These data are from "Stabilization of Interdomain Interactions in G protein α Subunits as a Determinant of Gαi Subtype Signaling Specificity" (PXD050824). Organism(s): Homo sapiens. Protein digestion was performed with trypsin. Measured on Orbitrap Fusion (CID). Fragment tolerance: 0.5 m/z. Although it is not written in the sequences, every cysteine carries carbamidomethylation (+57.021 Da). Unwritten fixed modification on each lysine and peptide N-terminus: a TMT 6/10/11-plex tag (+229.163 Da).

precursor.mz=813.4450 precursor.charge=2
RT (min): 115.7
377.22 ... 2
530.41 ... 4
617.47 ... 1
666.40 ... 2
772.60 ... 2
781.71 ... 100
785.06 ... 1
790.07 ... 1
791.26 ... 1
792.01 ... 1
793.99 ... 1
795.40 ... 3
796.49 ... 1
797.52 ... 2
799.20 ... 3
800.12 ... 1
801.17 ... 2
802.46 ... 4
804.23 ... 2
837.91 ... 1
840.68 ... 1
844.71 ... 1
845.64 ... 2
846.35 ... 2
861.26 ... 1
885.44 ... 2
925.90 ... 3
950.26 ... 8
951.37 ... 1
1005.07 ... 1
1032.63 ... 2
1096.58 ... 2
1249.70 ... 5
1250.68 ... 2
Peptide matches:
1. M[Oxidation]PSFGMLSPGK (good)
Formula: C67[13C]8H122N14[15N]2O19S2; Calculated monoisotopic mass: 1624.8723 Da; Matched intensity: 9%; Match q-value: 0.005; Source protein: Protein AHNAK2 (AHNAK2, Q8IVF2); Location: 4470-4480; Species: Homo sapiens; Precursor neutral mass: 1624.875 Da; Order not shown by the fragments: P2-L7, P9-G10
Interpreted peaks: 1249.70 is y10, 530.41 is y3, 1096.58 is b8, 1250.68 is b10, 617.47 is y4